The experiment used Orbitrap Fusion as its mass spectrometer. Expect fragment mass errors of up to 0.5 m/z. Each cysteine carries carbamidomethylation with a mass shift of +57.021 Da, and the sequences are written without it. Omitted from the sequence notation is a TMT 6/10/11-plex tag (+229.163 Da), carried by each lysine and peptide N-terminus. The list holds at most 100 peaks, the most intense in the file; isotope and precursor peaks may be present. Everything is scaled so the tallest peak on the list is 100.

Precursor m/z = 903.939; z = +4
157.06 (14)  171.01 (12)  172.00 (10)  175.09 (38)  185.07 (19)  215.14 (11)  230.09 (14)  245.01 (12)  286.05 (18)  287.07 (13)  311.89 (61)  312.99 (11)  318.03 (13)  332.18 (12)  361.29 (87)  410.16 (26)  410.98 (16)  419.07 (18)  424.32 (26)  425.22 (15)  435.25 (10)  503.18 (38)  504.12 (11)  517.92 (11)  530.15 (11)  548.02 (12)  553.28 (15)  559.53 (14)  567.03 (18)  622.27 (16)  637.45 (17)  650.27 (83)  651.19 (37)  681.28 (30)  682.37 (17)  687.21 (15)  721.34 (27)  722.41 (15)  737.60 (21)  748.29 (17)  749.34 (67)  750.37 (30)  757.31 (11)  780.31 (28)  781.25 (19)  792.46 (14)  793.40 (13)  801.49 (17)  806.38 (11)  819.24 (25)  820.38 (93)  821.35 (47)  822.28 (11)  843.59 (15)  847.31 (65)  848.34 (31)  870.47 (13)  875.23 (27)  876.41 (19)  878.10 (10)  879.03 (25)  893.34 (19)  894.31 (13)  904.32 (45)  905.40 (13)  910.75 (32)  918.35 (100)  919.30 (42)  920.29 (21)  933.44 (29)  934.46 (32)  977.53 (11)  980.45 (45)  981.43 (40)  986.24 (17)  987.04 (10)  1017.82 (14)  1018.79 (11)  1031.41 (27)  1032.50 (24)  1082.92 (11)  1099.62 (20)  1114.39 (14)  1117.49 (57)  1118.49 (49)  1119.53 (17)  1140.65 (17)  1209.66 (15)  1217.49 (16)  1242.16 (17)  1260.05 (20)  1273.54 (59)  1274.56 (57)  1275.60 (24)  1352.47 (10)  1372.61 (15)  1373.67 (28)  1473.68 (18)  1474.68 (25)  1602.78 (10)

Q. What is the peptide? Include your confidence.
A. GFS(+79.97)FVAITSDDESQAM(+15.99)QTVGVHSIVQQLHR [99%]

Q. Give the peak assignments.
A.
157.06 y1-H2O+
175.09 y1+
311.89 y2+
425.22 y3+
503.18 b3-H3PO4+
504.12 b3-H3PO4+ M+1
553.28 y4+
637.45 y11++
650.27 b4-H3PO4+ or y17+++
681.28 y5+
682.37 y5+ M+1
748.29 b4+
749.34 b5-H3PO4+
750.37 b5-H3PO4+ M+1
780.31 y6+
801.49 y14++
820.38 b6-H3PO4+
821.35 b6-H3PO4+ M+1
847.31 b5+
848.34 b5+ M+1
893.34 y7+
894.31 y7+ M+1
910.75 y16++
918.35 b6+
919.30 b6+ M+1
933.44 b7-H3PO4+
980.45 y8+
1017.82 y18++
1031.41 b7+
1082.92 y19++
1114.39 b8-H2O+ or b29-H3PO4+++
1117.49 y9+
1118.49 y9+ M+1
1273.54 y11+
1274.56 y11+ M+1
1372.61 y12+
1473.68 y13+

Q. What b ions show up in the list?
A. b4, b5, b6 and b7.

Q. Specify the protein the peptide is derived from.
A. Ribosomal protein S6 kinase alpha-3 (RPS6KA3, P51812), residues 384 to 413.

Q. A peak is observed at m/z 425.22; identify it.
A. The signal at m/z 425.22 is annotated y3+: the last 3 residues (LHR), charge 1+.

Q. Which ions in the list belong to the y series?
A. y1, y2, y3, y4, y5, y6, y7, y8, y9, y11, y12, y13, y14, y16, y18 and y19.